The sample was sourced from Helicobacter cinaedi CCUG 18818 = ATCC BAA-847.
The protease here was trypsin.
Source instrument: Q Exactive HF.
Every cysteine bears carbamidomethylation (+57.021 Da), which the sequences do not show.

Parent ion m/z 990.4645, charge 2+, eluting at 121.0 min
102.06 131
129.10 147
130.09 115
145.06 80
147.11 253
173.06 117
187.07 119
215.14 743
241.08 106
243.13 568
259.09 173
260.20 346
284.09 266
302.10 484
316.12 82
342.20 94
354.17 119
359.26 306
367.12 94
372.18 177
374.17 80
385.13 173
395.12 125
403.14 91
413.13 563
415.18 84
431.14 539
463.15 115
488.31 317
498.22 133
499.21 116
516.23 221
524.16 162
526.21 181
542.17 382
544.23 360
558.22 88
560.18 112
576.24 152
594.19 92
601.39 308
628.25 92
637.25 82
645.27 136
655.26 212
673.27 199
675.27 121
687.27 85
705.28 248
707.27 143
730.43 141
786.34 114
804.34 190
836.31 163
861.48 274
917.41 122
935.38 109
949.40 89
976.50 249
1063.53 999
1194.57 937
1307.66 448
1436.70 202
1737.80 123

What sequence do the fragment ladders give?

The precursor has m/z 990.4645 and charge 2+, which gives a neutral mass of 1978.914 Da.

The y series goes from the C-terminus, and its starting value is water plus a proton (19.018):
y1 147.11: +128.09 = K
y2 260.20: +113.09 = L/I
y3 359.26: +99.06 = V
y4 488.31: +129.05 = E
y5 601.39: +113.08 = L/I
y6 730.43: +129.04 = E
y7 861.48: +131.05 = M
y8 976.50: +115.02 = D
y9 1063.53: +87.03 = S
y10 1194.57: +131.04 = M
y11 1307.66: +113.09 = L/I
y12 1436.70: +129.04 = E
y ion 1737.80: +301.10 = perhaps D + W (order unknown)
Beyond the last y ion, up to the whole peptide (MH+): 242.12 = perhaps E + L/I, or K + N (order unknown)

b ions, from the N-terminus, starting at a proton (1.007):
b2 243.13: +242.12 = perhaps E + L/I, or K + N (order unknown)
b4 415.18: +172.05 = perhaps D + G (order unknown)
b5 544.23: +129.05 = E
b6 673.27: +129.04 = E

What the steps support is [gap 242.12][gap 172.05]EELMSDMELEVLK; they leave the rest open. Leu and Ile weigh the same, so both are written L.

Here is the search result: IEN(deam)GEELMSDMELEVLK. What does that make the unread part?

242.12 = IE (calculated 242.127)
172.05 = N(deam)G (calculated 172.048)
Total: 1978.912 Da calculated, 1978.914 Da from the precursor.

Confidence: confident, 98%
Annotated peaks: 147.11 -> y(1) | 260.20 -> y(2) | 359.26 -> y(3) | 488.31 -> y(4) | 601.39 -> y(5) | 730.43 -> y(6) | 861.48 -> y(7) | 976.50 -> y(8) | 1063.53 -> y(9) | 1194.57 -> y(10) | 1307.66 -> y(11) | 1436.70 -> y(12) | 1737.80 -> y(15) | 243.13 -> b(2) | 415.18 -> b(4) | 544.23 -> b(5) | 673.27 -> b(6) | 129.10 -> y(1)-18 | 130.09 -> y(1)-17 | 526.21 -> b(5)-18 | 655.26 -> b(6)-18 | 215.14 -> a(2) | 516.23 -> a(5) | 645.27 -> a(6) | 145.06 -> N(deam)G-28 internal | 173.06 -> N(deam)G internal | 187.07 -> GE internal | 241.08 -> EE-18 internal | 259.09 -> EE internal | 284.09 -> EN(deam)G-18 internal | 302.10 -> EN(deam)G internal | 316.12 -> GEE internal | 342.20 -> LEV internal | 354.17 -> EEL-18 internal | 372.18 -> EEL internal | 374.17 -> ELM internal | 431.14 -> EN(deam)GE internal | 463.15 -> SDME internal | 102.06 -> immonium E